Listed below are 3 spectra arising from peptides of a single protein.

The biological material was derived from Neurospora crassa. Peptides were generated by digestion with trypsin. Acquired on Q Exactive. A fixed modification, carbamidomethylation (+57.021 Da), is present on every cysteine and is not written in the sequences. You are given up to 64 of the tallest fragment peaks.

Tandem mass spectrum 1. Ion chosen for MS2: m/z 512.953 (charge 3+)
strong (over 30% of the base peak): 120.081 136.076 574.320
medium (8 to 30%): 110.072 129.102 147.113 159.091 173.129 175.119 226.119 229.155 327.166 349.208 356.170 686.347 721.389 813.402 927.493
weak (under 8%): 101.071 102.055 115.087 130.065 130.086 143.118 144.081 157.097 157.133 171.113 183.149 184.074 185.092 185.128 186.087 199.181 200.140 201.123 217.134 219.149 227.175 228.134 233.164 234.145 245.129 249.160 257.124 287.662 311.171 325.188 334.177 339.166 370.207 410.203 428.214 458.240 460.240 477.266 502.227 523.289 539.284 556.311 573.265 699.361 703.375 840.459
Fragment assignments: [(120.081, "imm(F)"), (136.076, "imm(Y)"), (574.320, "y5"), (129.102, "y1-H2O"), (147.113, "y1"), (226.119, "internal PQ"), (721.389, "y6"), (349.208, "y3"), (327.166, "internal PQT"), (686.347, "b7-NH3"), (185.128, "b2"), (130.086, "y1-NH3"), (157.133, "a2"), (287.662, "y5(2+)"), (556.311, "y5-H2O"), (523.289, "b6-NH3"), (370.207, "b4"), (245.129, "internal FP"), (460.240, "y4-NH3"), (703.375, "b7"), (171.113, "internal LG"), (143.118, "internal LG-CO"), (228.134, "internal NL"), (200.140, "internal NL-CO"), (217.134, "internal FP-CO"), (101.071, "imm(Q)"), (186.087, "internal AN"), (257.124, "internal AAN"), (477.266, "y4"), (334.177, "internal LGY"), (428.214, "internal PQTT")]
Suggested sequence: IAANLGYLFPQTTK, 99%

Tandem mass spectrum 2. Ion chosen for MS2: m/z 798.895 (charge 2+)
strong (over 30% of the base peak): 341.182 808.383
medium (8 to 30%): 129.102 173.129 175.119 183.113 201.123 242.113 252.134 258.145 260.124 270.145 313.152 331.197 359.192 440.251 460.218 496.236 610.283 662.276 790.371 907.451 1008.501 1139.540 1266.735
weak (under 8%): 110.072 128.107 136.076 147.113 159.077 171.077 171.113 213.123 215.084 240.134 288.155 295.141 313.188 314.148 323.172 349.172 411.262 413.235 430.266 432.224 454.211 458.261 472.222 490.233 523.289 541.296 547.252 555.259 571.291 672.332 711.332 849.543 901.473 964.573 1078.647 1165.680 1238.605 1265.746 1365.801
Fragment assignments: [(808.383, "y7"), (341.182, "b4-H2O"), (359.192, "b4"), (129.102, "y1-H2O"), (270.145, "b3-H2O"), (201.123, "b2"), (1139.540, "y10"), (1008.501, "y9"), (907.451, "y8"), (173.129, "a2"), (662.276, "internal PTNFSD"), (242.113, "internal TSA-H2O"), (183.113, "b2-H2O"), (258.145, "internal SAV"), (610.283, "y5"), (260.124, "internal TSA"), (331.197, "a4"), (496.236, "y4"), (460.218, "internal PTNF"), (313.152, "internal PTN"), (790.371, "y7-H2O"), (440.251, "b5-H2O"), (349.172, "y3"), (458.261, "b5"), (159.077, "internal SA"), (147.113, "y1"), (430.266, "a5"), (711.332, "y6"), (1238.605, "y11"), (288.155, "b3"), (547.252, "internal PTNFS"), (295.141, "internal PTN-H2O"), (240.134, "internal SAV-H2O"), (171.113, "internal AV"), (571.291, "b6-H2O"), (672.332, "b7-H2O")]
Suggested sequence: VTSAVMTVPTNFSDK, 90%

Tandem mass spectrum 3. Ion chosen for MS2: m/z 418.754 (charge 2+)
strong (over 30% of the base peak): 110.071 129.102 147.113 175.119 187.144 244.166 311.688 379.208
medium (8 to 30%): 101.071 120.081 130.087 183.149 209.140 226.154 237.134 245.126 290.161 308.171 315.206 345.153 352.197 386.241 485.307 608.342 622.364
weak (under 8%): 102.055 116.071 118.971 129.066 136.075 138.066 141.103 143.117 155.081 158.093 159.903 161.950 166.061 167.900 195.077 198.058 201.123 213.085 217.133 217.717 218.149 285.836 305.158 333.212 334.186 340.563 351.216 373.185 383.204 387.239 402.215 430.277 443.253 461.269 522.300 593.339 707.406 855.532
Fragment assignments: [(129.102, "y1-H2O"), (110.071, "imm(H)"), (187.144, "a2"), (244.166, "y2"), (379.208, "internal HVAA"), (147.113, "y1"), (311.688, "y6(2+)"), (352.197, "b3"), (130.087, "y1-NH3"), (209.140, "internal HV-CO"), (386.241, "y4"), (237.134, "internal HV"), (622.364, "y6"), (485.307, "y5"), (308.171, "internal HVA"), (226.154, "y2-H2O"), (315.206, "y3"), (217.133, "b4-H2O(2+)"), (522.300, "b5"), (593.339, "b6"), (334.186, "b3-H2O")]
Suggested sequence: TIHVAAPK, 99%

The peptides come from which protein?
Chaperone dnaK (NCU00692, Q7SHW2).

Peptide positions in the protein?
VTSAVMTVPTNFSDK (148-162), IAANLGYLFPQTTK (356-369), TIHVAAPK (451-458).

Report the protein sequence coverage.
They cover 6% of the protein, 37 of its 571 residues.